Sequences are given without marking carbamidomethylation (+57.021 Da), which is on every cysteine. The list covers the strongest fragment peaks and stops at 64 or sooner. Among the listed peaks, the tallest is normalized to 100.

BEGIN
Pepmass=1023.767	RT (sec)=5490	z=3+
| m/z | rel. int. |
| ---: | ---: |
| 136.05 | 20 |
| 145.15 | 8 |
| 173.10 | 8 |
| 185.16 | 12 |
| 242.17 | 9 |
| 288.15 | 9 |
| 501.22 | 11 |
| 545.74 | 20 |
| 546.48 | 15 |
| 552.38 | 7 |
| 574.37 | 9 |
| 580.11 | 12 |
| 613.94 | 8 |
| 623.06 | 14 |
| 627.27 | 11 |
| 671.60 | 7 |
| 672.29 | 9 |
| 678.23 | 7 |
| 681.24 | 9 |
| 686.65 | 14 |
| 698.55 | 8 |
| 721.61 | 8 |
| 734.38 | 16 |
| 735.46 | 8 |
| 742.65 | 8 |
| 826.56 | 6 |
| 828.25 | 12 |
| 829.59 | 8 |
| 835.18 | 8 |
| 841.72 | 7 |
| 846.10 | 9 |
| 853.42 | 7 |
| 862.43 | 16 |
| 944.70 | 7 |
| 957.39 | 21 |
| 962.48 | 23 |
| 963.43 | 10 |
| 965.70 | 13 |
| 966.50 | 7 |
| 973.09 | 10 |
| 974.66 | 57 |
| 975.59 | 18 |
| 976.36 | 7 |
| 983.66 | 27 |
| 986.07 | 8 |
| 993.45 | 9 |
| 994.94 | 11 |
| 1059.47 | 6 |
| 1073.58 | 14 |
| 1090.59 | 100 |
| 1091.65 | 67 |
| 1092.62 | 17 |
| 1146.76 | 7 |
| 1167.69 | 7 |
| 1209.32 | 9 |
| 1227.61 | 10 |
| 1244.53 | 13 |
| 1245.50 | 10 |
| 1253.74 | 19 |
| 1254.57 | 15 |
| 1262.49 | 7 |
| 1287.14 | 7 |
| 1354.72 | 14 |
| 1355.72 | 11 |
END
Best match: S(+79.97)DEEHTFETADAGSSATYPMQCSALRK
Confidence in the match: 0.65
Other possibilities: SDEEHTFET(+79.97)ADAGSSATYPMQCSALRK [0.10]; SDEEHTFETADAGS(+79.97)SATYPMQCSALRK [0.10]; SDEEHTFETADAGSS(+79.97)ATYPMQCSALRK [0.05]
Same sequence; the site is what is uncertain.
Protein match: Eukaryotic translation initiation factor 5A-1 (HYP2, P23301) | Location: 2-28 | Species: Saccharomyces cerevisiae | Neutral mass: 3068.279 Da
Ions assigned under the best match: 574.37: y5, 734.38: y6, 862.43: y7, 993.45: y8, 1090.59: y9, 545.74: y9^2+, 1253.74: y10, 627.27: y10^2+, 1354.72: y11, 678.23: b5, 1227.61: b10, 1073.58: y9-17, 185.16: b2-98, 580.11: b5-98, 681.24: b6-98, 828.25: b7-98, 1209.32: b10-18, 1244.53: b11-98, 623.06: b11-98^2+, 686.65: b13-98^2+, 957.39: b8-98 or y18^2+, 136.05: imm. Y, 735.46: y6 M+1, 1091.65: y9 M+1, 1245.50: b11-98 M+1, 1254.57: y10 M+1, 1355.72: y11 M+1

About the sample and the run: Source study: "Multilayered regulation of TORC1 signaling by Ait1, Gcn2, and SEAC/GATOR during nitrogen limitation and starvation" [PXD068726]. The sample is from Saccharomyces cerevisiae. Digestion of the proteins employed trypsin. Instrument used: Orbitrap Fusion Lumos. MS2 resolution: low (0.5 m/z tolerance).